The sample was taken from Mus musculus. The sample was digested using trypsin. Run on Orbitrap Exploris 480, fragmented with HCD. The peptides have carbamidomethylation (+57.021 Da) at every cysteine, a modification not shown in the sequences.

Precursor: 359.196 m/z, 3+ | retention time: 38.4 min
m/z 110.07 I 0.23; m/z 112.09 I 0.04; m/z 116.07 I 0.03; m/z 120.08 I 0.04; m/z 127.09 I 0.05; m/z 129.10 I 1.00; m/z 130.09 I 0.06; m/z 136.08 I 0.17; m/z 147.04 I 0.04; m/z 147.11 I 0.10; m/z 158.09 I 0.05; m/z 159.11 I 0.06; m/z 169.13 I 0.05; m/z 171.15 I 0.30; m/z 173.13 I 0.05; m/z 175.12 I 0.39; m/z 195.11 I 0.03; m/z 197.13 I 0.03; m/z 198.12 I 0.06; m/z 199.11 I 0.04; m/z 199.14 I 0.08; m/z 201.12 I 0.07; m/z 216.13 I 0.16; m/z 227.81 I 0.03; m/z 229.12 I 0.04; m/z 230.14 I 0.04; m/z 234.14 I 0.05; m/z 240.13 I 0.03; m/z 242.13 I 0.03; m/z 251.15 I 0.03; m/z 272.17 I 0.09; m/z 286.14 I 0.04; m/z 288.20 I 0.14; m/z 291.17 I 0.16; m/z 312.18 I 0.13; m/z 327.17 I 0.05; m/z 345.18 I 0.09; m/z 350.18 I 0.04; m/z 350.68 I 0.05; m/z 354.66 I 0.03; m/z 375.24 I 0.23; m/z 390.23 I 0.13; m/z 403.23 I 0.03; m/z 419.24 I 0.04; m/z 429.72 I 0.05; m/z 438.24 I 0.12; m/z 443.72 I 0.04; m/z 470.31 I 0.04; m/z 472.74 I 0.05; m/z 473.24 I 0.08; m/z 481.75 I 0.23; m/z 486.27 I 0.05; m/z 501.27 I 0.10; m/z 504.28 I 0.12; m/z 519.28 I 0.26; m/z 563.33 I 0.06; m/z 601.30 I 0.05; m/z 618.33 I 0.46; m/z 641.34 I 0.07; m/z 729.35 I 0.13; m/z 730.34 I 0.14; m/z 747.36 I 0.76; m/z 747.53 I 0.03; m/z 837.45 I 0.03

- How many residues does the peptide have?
  The peptide has 9 residues.

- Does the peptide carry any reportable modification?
  No, none.

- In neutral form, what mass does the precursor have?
  It is 1074.566 Da, since (m/z − 1.00728) × 3 gives that value.

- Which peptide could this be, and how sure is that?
  LSKENESLR (confidence 0.99)

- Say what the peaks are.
  112.09 (immonium R-NH3), 158.09 (y1-NH3+), 173.13 (a2+), 175.12 (y1+), 198.12 (internal SK-H2O), 201.12 (b2+), 216.13 (internal SK), 288.20 (y2+), 327.17 (internal SKE-H2O), 345.18 (internal SKE), 375.24 (y3+), 429.72 (y7-NH3++), 438.24 (y7++), 472.74 (y8-H2O++), 473.24 (y8-NH3++), 481.75 (y8++), 486.27 (y4-H2O+), 504.28 (y4+), 601.30 (y5-NH3+), 729.35 (y6-H2O+), 730.34 (y6-NH3+), 747.36 (y6+)

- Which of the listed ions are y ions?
  y1, y2, y3, y4, y6, y7 and y8.

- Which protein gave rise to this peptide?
  CAP-Gly domain-containing linker protein 1 (Clip1, Q922J3), residues 551 to 559.

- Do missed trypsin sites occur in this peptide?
  1 altogether: after K3.